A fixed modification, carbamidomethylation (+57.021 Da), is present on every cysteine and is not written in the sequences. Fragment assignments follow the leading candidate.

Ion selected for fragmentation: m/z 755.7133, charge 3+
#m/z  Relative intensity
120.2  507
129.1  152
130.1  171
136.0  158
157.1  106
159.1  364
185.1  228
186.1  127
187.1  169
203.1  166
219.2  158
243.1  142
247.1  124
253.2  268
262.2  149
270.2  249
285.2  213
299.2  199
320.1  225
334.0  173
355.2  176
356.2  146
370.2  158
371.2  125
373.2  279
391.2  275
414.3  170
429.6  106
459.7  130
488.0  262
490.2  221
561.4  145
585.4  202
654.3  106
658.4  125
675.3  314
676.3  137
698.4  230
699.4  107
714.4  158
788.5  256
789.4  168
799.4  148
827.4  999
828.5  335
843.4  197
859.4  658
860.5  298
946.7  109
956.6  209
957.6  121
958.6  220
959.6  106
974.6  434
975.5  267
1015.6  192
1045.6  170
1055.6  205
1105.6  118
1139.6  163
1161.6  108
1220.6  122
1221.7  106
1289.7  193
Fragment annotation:
| m/z | ion |
|---|---|
| 262.2 | y2 +DK |
| 391.2 | y3 +E |
| 490.2 | y4 +V |
| 561.4 | y5 +A |
| 675.3 | y6 +N |
| 788.5 | y7 +I |
| 859.4 | y8 +A |
| 958.6 | y9 +V |
| 1045.6 | y10 +S |
| 270.2 | b2 +IR |
| 585.4 | b5 +PSM |
| 698.4 | b6 +L |
| 827.4 | b7 +E |
| 414.3 | b7^2 |
| 974.6 | b8 +F |
| 488.0 | b8^2 |
| 1105.6 | b9 +M |
| 1220.6 | b10 +D |
| 654.3 | b11^2 +S |
| 373.2 | y3-H2O |
| 253.2 | b2-NH3 |
| 956.6 | b8-H2O |
| 799.4 | a7 |
| 120.2 | Imm-F |
| 676.3 | y6 isotope |
| 699.4 | b6 isotope |
| 789.4 | y7 isotope |
| 828.5 | b7 isotope |
| 860.5 | y8 isotope |
| 957.6 | b8-H2O isotope |
| 959.6 | y9 isotope |
| 975.5 | b8 isotope |
| 1221.7 | b10 isotope |
Top candidate: IRPSMLEFMDSVAINAVEDK (prob. 0.99)
Molecular formula: C98H161N25O32S2
Calculated mass: 2264.1181 Da
Error: -0.0 ppm
Backbone bonds with an ion: 15 of 19
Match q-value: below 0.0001
Source protein: Glycolate oxidase FAD-linked subunit (MSMEI_4909, I7FRG0)
Order not fixed by the main ion series: I1-R2, P3-M5, D19-K20

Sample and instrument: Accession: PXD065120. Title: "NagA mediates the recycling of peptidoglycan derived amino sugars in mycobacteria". Organism(s): Mycolicibacterium smegmatis. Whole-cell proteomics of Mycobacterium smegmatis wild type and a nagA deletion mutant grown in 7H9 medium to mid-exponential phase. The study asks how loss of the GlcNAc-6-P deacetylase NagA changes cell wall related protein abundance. Experimental condition: material: whole cells; medium: Middlebrook 7H9; time: mid-exponential phase (OD600 0.8); genotype: nagA deletion mutant. The proteins had been digested by trypsin. Spectrometer: Orbitrap Fusion. MS2 resolution: low (0.5 m/z tolerance).